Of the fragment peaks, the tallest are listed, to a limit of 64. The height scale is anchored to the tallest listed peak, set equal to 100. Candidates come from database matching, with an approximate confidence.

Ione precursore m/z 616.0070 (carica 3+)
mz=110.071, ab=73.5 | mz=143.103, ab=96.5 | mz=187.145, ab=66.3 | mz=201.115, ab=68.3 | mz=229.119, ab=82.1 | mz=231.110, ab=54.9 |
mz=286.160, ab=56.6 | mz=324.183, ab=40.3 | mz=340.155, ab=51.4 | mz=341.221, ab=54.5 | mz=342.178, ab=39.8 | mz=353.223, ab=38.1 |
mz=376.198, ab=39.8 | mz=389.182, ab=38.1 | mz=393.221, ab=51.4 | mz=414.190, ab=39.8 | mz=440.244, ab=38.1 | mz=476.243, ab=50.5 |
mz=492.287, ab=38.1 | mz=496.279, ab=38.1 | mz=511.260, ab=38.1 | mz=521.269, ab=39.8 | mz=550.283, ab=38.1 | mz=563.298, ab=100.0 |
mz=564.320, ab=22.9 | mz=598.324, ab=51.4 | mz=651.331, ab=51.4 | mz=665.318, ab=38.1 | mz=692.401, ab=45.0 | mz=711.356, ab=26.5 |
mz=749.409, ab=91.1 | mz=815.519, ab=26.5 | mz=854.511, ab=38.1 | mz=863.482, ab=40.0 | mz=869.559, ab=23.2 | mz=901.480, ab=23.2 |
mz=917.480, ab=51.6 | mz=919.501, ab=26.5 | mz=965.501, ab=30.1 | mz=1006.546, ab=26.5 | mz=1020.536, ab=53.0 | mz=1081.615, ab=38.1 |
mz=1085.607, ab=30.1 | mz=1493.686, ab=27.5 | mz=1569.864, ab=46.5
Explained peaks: y3 +FAR (393.221) | y4 +V (492.287) | y9 (919.501) | y10 +T (1020.536) | y3-NH3 (376.198) | y9-H2O (901.480)
Hits:
  AALDLGIATTGIGEAVFAR [90%]
Modified residues: none
Chemical formula: C82H136N22O26
Monoisotopic mass: 1844.9996 Da
Bonds covered: 4 of 18
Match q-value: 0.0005
Protein: 6-phosphogluconate dehydrogenase, decarboxylating (Cgl1452, Q8NQI2)
Protein's organism: Corynebacterium glutamicum
Precursor neutral mass: 1844.999 Da
Stretches of unproven order: A1-T9, G11-A15, F17-R19

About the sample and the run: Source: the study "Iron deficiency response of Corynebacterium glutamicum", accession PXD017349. Species: Corynebacterium glutamicum ATCC 13032. Recorded for this sample: strain: ATCC 13032; genotype: wild type; material: cells; medium: glucose minimal medium; time: late exponential phase; treatment: regular iron; dose: 36 µM iron. The digest was prepared with trypsin. The data come from TripleTOF 6600.